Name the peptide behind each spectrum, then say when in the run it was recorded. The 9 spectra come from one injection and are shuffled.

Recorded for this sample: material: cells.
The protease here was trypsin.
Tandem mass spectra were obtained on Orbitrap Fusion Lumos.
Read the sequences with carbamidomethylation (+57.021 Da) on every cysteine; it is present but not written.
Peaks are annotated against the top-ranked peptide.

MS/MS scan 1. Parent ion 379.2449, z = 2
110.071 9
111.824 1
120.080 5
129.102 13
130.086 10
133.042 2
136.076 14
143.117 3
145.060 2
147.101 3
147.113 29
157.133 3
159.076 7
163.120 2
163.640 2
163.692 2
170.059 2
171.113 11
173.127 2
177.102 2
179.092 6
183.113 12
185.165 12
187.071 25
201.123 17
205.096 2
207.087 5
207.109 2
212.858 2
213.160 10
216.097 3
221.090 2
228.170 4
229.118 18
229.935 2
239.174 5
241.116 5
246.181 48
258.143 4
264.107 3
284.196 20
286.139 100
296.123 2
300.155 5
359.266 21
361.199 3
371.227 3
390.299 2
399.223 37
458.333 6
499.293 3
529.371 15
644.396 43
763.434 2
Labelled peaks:
147.113,y1
246.181,y2
359.266,y3
458.333,y4
529.371,y5
644.396,y6
229.118,b2
300.155,b3
399.223,b4
129.102,y1-H2O
130.086,y1-NH3
228.170,y2-H2O
201.123,a2
371.227,a4
143.117,AV-CO internal
159.076,DA-CO internal
171.113,AV internal
185.165,VI-CO internal
187.071,DA internal
213.160,VI internal
284.196,AVI internal
286.139,DAV internal
Candidate: IDAVIVK
Confidence: 99%
Other contenders: -
Recorded at 7.5 min

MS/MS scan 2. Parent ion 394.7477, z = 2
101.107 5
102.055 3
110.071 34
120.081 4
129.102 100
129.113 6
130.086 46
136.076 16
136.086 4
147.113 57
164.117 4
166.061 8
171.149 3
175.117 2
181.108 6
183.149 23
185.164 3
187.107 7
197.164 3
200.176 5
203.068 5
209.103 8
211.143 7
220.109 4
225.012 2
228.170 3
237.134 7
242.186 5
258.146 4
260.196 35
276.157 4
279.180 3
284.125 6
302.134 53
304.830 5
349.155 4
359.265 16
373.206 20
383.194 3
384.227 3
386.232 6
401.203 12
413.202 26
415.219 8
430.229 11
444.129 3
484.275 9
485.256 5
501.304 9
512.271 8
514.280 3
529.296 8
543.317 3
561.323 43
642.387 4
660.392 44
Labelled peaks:
147.113,y1
260.196,y2
359.265,y3
561.323,y5
660.392,y6
228.170,b2
430.229,b4
529.296,b5
642.387,b6
129.102,y1-H2O
130.086,y1-NH3
242.186,y2-H2O
543.317,y5-H2O
211.143,b2-NH3
413.202,b4-NH3
512.271,b5-NH3
101.107,a1
200.176,a2
501.304,a5
386.232,parent-NH3++
187.107,VS internal
203.068,SD internal
284.125,VSD-H2O internal
302.134,VSD internal
401.203,VSDV internal
415.219,SDVL internal
Candidate: KVSDVLK
Confidence: 99%
Other contenders: -
Recorded at 3.5 min

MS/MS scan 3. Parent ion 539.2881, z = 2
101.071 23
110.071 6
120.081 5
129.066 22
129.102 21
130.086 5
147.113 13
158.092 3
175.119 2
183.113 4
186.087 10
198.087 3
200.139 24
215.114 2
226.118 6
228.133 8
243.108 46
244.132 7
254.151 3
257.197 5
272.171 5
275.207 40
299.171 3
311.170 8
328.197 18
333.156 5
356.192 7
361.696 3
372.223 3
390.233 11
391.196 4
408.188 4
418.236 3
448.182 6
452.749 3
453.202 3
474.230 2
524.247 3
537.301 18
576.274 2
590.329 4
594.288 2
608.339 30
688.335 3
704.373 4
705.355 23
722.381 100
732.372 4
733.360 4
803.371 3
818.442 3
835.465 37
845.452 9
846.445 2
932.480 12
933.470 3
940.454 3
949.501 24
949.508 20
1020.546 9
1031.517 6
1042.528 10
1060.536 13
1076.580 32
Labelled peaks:
147.113,y1
275.207,y2
390.233,y3
537.301,y4
608.339,y5
722.381,y6
361.696,y6++
835.465,y7
418.236,y7++
949.508,y8
1020.546,y9
129.066,b2
243.108,b3
356.192,b4
688.335,b7
803.371,b8
129.102,y1-H2O
130.086,y1-NH3
257.197,y2-H2O
372.223,y3-H2O
590.329,y5-H2O
704.373,y6-H2O
705.355,y6-NH3
818.442,y7-NH3
932.480,y8-NH3
524.247,b6-NH3
101.071,a2
215.114,a3
328.197,a4
158.092,AN-CO internal
186.087,AN internal
200.139,NI-CO internal
228.133,NI internal
299.171,ANI internal
333.156,NAF internal
391.196,FDK internal
448.182,NAFD internal
120.081,immonium F
Candidate: GANINAFDKK
Confidence: 99%
Other contenders: -
Recorded at 4.2 min

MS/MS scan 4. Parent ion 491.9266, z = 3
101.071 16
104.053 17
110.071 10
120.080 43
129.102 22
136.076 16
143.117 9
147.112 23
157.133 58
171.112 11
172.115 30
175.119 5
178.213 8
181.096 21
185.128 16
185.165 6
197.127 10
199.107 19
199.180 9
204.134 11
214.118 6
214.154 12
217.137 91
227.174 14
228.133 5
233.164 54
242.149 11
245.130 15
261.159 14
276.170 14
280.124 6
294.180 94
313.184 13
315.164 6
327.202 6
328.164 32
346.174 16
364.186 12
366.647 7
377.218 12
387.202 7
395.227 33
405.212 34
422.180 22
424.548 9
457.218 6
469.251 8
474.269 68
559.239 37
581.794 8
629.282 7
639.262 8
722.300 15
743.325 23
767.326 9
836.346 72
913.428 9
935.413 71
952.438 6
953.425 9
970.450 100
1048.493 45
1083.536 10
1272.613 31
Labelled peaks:
175.119,y1
422.180,y3
559.239,y4
280.124,y4++
722.300,y5
836.346,y6
935.413,y7
1048.493,y8
185.128,b2
313.184,b3
1272.613,y10-NH3
157.133,a2
327.202,LVN internal
101.071,immonium Q
110.071,immonium H
136.076,immonium Y
Candidate: ALQLLVNYHSCR
Confidence: 99%
Other contenders: -
Recorded at 8.7 min

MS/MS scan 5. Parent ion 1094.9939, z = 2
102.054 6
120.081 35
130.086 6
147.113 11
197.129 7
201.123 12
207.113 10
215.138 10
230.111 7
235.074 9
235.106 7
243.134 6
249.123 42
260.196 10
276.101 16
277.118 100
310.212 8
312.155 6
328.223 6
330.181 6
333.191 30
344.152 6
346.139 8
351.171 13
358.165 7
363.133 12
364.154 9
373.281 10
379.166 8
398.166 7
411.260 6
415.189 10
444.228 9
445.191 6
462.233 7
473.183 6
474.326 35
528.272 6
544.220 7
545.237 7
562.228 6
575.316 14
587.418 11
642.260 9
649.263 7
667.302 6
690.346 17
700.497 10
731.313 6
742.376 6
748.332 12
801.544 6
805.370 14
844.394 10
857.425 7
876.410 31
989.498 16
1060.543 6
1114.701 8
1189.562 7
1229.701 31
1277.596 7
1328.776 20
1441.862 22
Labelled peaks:
147.113,y1
333.191,y2
462.233,y3
575.316,y4
690.346,y5
805.370,y6
876.410,y7
989.498,y8
1060.543,y9
1189.562,y10
277.118,b2
130.086,y1-NH3
444.228,y3-H2O
249.123,a2
201.123,IS internal
207.113,SF-CO internal
215.138,EI-CO internal
235.106,SF internal
243.134,EI internal
102.054,immonium E
120.081,immonium F
Candidate: FEISFECSEALADDLEWK
Confidence: 98%
Other contenders: -
Recorded at 16.2 min

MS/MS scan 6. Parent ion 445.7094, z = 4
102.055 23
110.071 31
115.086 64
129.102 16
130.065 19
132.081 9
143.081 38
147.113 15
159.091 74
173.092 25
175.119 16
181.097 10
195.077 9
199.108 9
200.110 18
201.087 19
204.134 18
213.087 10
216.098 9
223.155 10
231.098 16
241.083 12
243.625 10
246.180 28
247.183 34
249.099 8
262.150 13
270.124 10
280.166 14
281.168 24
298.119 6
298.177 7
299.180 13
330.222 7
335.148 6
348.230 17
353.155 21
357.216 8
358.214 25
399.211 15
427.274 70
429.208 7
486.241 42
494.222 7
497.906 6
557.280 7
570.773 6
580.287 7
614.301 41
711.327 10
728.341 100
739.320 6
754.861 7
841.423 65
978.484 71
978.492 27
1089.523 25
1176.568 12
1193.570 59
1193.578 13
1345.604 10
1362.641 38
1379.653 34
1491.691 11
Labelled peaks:
175.119,y1
262.150,y2
399.211,y3
200.110,y3++
486.241,y4
243.625,y4++
557.280,y5
614.301,y6
728.341,y7
841.423,y8
978.484,y9
1193.578,y11
1379.653,y12
754.861,y13++
143.081,b2
1089.523,y10-NH3
1362.641,y12-NH3
115.086,a2
173.092,AE-CO internal
201.087,AE internal
216.098,SQ internal
335.148,SQH-H2O internal
353.155,SQH internal
102.055,immonium E
110.071,immonium H
159.091,immonium W
Candidate: AAEEWSQHINGASHSR
Confidence: 99%
Other contenders: -
Recorded at 4.2 min

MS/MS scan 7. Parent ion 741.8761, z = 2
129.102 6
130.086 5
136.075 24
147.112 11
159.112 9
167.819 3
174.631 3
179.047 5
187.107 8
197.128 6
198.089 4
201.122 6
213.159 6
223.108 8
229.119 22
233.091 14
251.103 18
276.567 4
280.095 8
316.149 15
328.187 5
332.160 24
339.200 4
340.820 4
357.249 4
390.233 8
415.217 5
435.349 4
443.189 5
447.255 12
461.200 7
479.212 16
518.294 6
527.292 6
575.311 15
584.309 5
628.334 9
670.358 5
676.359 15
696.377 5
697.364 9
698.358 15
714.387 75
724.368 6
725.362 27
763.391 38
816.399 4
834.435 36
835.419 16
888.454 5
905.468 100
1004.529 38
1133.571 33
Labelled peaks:
147.112,y1
390.233,y4
447.255,y5
518.294,y6
575.311,y7
676.359,y8
763.391,y9
834.435,y10
905.468,y11
1004.529,y12
1133.571,y13
251.103,b2
479.212,b4
129.102,y1-H2O
130.086,y1-NH3
888.454,y11-NH3
233.091,b2-H2O
332.160,b3-H2O
461.200,b4-H2O
223.108,a2
159.112,SV-CO internal
187.107,SV internal
201.122,VE-CO internal
229.119,VE internal
316.149,SVE internal
328.187,VEV internal
415.217,SVEV internal
136.075,immonium Y
Candidate: YSVEVAASTGAGSGVK
Confidence: 99%
Other contenders: -
Recorded at 7.4 min

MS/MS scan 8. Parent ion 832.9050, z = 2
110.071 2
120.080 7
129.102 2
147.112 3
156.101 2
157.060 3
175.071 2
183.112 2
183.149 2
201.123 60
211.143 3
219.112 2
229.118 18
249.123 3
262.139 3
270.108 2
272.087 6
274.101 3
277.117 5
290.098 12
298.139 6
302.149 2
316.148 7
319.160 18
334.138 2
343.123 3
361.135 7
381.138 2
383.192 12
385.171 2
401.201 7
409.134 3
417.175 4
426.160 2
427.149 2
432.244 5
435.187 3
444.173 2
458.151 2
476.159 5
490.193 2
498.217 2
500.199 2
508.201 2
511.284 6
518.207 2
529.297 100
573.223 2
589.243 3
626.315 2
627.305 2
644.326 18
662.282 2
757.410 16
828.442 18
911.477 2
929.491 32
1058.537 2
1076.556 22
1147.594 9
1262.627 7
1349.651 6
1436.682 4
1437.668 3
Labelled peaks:
147.112,y1
262.139,y2
319.160,y3
432.244,y4
529.297,y5
644.326,y6
757.410,y7
828.442,y8
929.491,y9
1076.556,y10
1147.594,y11
1262.627,y12
1349.651,y13
1436.682,y14
229.118,b2
316.148,b3
518.207,b5
589.243,b6
129.102,y1-H2O
511.284,y5-H2O
626.315,y6-H2O
911.477,y9-H2O
1058.537,y10-H2O
298.139,b3-H2O
385.171,b4-H2O
500.199,b5-H2O
201.123,a2
157.060,SS-H2O internal
175.071,SS internal
183.149,PL-CO internal
211.143,PL internal
219.112,AF internal
249.123,FT internal
272.087,SSD-H2O internal
274.101,SDA internal
290.098,SSD internal
334.138,DAF internal
361.135,SSDA internal
383.192,DPLG internal
401.201,TALD internal
435.187,DAFT internal
120.080,immonium F
Candidate: DISSDAFTALDPLGDK
Confidence: 99%
Other contenders: -
Recorded at 16.0 min

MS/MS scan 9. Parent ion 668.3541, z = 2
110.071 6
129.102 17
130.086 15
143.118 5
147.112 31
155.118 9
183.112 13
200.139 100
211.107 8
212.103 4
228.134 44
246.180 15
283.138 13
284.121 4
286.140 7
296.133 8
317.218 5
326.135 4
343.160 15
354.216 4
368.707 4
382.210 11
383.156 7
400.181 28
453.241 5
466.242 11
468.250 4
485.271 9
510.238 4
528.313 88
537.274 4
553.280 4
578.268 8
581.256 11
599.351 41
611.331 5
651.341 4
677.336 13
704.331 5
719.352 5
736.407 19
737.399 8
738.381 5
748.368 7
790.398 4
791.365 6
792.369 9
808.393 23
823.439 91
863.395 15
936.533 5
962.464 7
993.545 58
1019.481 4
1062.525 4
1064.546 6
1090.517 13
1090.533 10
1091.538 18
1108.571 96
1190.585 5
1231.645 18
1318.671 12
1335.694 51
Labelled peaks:
147.112,y1
246.180,y2
317.218,y3
528.313,y5
599.351,y6
736.407,y7
368.707,y7++
823.439,y8
993.545,y10
1108.571,y11
611.331,y12++
228.134,b2
343.160,b3
400.181,b4
808.393,b8
1019.481,b10
1090.533,b11
129.102,y1-H2O
130.086,y1-NH3
1091.538,y11-NH3
211.107,b2-NH3
326.135,b3-NH3
383.156,b4-NH3
719.352,b7-H2O
791.365,b8-NH3
200.139,a2
1062.525,a11
1335.694,parent
212.103,PN internal
283.138,APN internal
286.140,LDG internal
296.133,SHA internal
382.210,PNAV internal
110.071,immonium H
Candidate: NLDGISHAPNAVK
Confidence: 99%
Other contenders: -
Recorded at 5.7 min